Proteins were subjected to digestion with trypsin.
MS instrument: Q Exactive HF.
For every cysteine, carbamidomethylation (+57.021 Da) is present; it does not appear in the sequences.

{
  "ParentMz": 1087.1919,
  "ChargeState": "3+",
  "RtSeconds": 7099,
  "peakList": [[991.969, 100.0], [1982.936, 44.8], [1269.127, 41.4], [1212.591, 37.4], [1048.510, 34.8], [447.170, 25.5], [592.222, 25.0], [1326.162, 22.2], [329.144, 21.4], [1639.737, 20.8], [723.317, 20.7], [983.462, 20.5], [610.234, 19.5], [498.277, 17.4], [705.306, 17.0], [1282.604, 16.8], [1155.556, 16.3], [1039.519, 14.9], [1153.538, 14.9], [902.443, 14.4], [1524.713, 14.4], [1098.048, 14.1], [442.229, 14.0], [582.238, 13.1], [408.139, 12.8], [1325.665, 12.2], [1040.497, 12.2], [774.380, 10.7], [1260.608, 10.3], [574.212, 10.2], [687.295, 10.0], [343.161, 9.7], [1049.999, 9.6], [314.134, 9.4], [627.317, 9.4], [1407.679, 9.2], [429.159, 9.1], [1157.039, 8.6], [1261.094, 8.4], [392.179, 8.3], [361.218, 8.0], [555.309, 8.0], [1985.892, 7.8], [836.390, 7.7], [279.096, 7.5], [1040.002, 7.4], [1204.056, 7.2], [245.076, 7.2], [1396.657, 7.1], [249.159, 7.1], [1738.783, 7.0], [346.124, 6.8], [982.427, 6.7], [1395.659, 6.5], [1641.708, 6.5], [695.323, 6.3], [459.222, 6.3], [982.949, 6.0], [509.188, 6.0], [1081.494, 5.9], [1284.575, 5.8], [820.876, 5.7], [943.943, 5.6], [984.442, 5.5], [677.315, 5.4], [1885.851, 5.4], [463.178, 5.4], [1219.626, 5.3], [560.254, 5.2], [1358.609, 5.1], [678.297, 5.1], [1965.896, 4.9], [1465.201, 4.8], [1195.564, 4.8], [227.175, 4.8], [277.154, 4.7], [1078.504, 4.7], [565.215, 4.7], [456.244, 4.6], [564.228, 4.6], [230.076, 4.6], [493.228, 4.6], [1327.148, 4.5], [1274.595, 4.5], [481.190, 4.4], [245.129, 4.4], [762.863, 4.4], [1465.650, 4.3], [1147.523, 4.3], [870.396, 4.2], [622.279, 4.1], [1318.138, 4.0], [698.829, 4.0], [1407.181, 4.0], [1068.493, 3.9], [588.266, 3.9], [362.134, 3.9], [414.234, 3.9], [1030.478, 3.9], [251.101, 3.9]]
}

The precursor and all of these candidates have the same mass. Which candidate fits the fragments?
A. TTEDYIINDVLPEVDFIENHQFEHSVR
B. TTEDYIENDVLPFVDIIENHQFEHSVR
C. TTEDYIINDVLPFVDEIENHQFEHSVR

C; TTEDYIINDVLPFVDEIENHQFEHSVR. b and y ions with a match: 23 for A, 15 for B and 27 for C.

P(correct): 0.99
Marked peaks: II internal = 227.175 | ND internal = 230.076 | ED internal = 245.076 | PF internal = 245.129 | YI-CO internal = 249.159 | DY-CO internal = 251.101 | YI internal = 277.154 | DY internal = 279.096 | b_3-H2O = 314.134 | NDV internal = 329.144 | IND internal = 343.161 | TED internal = 346.124 | y_3 = 361.218 | DYI internal = 392.179 | EDY internal = 408.139 | b_4-H2O = 429.159 | INDV internal = 442.229 | b_4 = 447.170 | IIND internal = 456.244 | PFVD internal = 459.222 | y_4 = 498.277 | TEDY internal = 509.188 | a_5 = 582.238 | PFVDE internal = 588.266 | b_5-H2O = 592.222 | b_5 = 610.234 | y_5 = 627.317 | a_6 = 695.323 | b_6-H2O = 705.306 | b_6 = 723.317 | y_12++ = 762.863 | y_6 = 774.380 | b_7 = 836.390 | y_7 = 902.443 | y_16-H2O++ = 982.949 | y_16-NH3++ = 983.462 | y_16++ = 991.969 | y_8 = 1039.519 | y_17-NH3++ = 1040.002 | y_17-NH3++ isotope = 1040.497 | y_17++ = 1048.510 | precursor-NH3+++ = 1081.494 | y_18++ = 1098.048 | b_10-NH3 = 1147.523 | y_9 = 1153.538 | y_19++ = 1155.556 | y_20-NH3++ = 1204.056 | y_20++ = 1212.591 | b_11-NH3 = 1260.608 | y_21++ = 1269.127 | y_10 = 1282.604 | y_22++ = 1325.665 | y_22++ isotope = 1326.162 | y_11 = 1395.659 | y_11 isotope = 1396.657 | y_23++ = 1407.181 | y_23++ isotope = 1407.679 | y_12 = 1524.713 | y_13 = 1639.737 | y_14 = 1738.783 | y_15 = 1885.851 | y_16-NH3 = 1965.896 | y_16 = 1982.936